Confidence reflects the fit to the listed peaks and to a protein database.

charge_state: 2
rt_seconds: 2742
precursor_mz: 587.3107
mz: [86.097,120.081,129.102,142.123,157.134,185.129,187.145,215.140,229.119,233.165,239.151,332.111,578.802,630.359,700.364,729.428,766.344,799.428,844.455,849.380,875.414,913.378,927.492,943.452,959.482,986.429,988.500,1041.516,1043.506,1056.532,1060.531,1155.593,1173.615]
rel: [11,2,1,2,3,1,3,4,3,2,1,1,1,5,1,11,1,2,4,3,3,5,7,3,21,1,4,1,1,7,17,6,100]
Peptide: ITDDVRVQEV [very high, 99%]
Calculated monoisotopic mass: 1172.6037 Da
Error: +2.7 ppm
Explained intensity: 84%
Bond coverage: 9 of 9
From protein: Large ribosomal subunit protein eL18 (RPL18, Q07020)
Residues: 86-95
Precursor neutral mass: 1172.607 Da
Order taken from the database: none
Peak labels: immonium L/I (86.097), a2 (187.145), b2 (215.140), y2-H2O (229.119), TDD internal (332.111), precursor-NH3++ (578.802), y5 (630.359), b6 (700.364), y6 (729.428), b7 (799.428), y7 (844.455), b8 (927.492), y8 (959.482), y9-NH3 (1043.506), b9 (1056.532), y9 (1060.531), precursor (1173.615)

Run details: Species: Homo sapiens. Recorded for this sample: run type: fraction series; strain: SK-N-MC expressing HLA-A*02:01; material: cells; health: Ewing sarcoma; treatment: untreated; extract: HLA class I peptides (bb7.2 immunoprecipitation); fraction: 5. A protease was not used on the sample before the peptides were measured. Spectra from Orbitrap Fusion.